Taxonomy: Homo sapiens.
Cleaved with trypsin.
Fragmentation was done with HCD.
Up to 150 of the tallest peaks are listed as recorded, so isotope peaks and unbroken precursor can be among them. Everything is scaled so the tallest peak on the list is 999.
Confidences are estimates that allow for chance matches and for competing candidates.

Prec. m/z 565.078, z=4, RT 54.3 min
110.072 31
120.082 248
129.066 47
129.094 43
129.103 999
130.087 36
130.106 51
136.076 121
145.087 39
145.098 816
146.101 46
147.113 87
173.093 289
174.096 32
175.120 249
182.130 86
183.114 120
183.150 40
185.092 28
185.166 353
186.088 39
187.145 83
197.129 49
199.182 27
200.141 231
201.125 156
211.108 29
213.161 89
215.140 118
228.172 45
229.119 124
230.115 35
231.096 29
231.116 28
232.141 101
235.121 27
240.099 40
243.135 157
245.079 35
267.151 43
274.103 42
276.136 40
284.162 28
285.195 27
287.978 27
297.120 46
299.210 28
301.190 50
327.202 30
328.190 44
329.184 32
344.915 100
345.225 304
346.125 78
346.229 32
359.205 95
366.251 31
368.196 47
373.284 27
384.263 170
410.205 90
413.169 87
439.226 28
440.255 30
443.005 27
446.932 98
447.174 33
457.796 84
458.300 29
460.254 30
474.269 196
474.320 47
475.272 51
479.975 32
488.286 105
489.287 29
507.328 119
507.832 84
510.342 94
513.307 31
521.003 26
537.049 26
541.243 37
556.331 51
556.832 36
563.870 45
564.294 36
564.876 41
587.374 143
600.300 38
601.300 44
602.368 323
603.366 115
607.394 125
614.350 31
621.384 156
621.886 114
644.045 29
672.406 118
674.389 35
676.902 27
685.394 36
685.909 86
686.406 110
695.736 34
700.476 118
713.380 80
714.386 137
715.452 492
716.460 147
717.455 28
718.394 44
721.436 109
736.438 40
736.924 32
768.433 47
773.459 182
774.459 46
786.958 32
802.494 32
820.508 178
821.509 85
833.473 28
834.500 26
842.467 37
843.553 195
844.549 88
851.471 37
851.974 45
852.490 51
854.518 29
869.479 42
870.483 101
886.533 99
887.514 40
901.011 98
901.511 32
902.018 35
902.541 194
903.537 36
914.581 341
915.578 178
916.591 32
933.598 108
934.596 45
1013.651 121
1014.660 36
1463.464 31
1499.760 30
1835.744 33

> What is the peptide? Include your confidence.
1. TAGVKVETTEDLVAKLKEIGR - 99%

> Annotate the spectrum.
175.12 -> y1; 232.14 -> y2; 345.23 -> y3; 474.27 -> y4; 602.37 -> y5; 715.45 -> y6; 843.55 -> y7; 914.58 -> y8; 457.80 -> y8++; 1013.65 -> y9; 507.33 -> y9++; 621.38 -> y11++; 685.91 -> y12++; 736.44 -> y13++; 786.96 -> y14++; 851.47 -> y15++; 901.01 -> y16++; 695.74 -> y19+++; 173.09 -> b2; 230.12 -> b3; 329.18 -> b4; 685.39 -> b7; 676.90 -> y12-H2O++; 842.47 -> y15-H2O++; 440.26 -> b5-NH3; 768.43 -> b8-H2O; 869.48 -> b9-H2O; 145.10 -> a2; 301.19 -> a4; 285.20 -> internal GVK; 299.21 -> internal VAK; 328.19 -> internal DLV; 346.13 -> internal TED; 384.26 -> internal GVKV; 447.17 -> internal TTED; 146.10 -> a2 iso1; 174.10 -> b2 iso1; 346.23 -> y3 iso1; 458.30 -> y8++ iso1; 475.27 -> y4 iso1; 507.83 -> y9++ iso1; 603.37 -> y5 iso1; 621.89 -> y11++ iso1; 686.41 -> y12++ iso1; 716.46 -> y6 iso1; 844.55 -> y7 iso1; 851.97 -> y15++ iso1; 901.51 -> y16++ iso1; 902.02 -> y16++ iso2; 915.58 -> y8 iso1; 1014.66 -> y9 iso1

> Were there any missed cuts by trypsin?
3 altogether: after K5, K15 and K17.

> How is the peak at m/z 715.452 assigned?
The peak at m/z 715.452 belongs to y6, i.e. the last 6 residues (LKEIGR), charge 1+.

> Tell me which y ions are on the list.
y1, y2, y3, y4, y5, y6, y7, y8, y9, y11, y12, y13, y14, y15, y16 and y19.

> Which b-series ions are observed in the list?
b2, b3, b4 and b7.